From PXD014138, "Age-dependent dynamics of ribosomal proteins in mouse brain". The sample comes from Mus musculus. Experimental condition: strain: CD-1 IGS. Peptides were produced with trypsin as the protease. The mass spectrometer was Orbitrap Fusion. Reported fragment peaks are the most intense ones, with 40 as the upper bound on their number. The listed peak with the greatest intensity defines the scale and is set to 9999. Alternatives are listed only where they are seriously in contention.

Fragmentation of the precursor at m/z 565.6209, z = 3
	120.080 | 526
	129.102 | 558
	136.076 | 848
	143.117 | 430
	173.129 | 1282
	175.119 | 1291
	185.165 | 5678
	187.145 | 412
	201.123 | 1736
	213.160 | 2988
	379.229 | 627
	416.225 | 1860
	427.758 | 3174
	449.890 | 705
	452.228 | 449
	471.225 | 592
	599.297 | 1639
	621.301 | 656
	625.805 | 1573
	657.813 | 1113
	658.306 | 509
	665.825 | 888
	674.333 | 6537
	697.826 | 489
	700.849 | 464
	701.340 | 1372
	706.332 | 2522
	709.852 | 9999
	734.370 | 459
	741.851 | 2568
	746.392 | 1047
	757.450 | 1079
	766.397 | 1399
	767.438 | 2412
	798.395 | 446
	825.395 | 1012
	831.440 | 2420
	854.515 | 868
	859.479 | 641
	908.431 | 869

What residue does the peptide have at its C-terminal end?
R (arginine).

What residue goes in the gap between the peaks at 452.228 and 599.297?
Gap of 147.069 observed, consistent with residue mass 147.068 for phenylalanine (F).

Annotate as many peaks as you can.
{"709.852": "y11-CH4SO++", "674.333": "y10-CH4SO++", "185.165": "a2", "213.160": "b2", "741.851": "y11++", "706.332": "y10++", "599.297": "y4", "625.805": "y9-CH4SO++", "766.397": "y12-CH4SO++", "175.119": "y1", "657.813": "y9++", "825.395": "y6", "908.431": "y7-CH4SO", "136.076": "imm. Y", "471.225": "y10+++", "120.080": "imm. F", "697.826": "y10-NH3++", "452.228": "y3", "798.395": "y12++"}

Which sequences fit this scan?
VIAPWRM[+15.9949]PEFYNR
Reliability: confident, 99%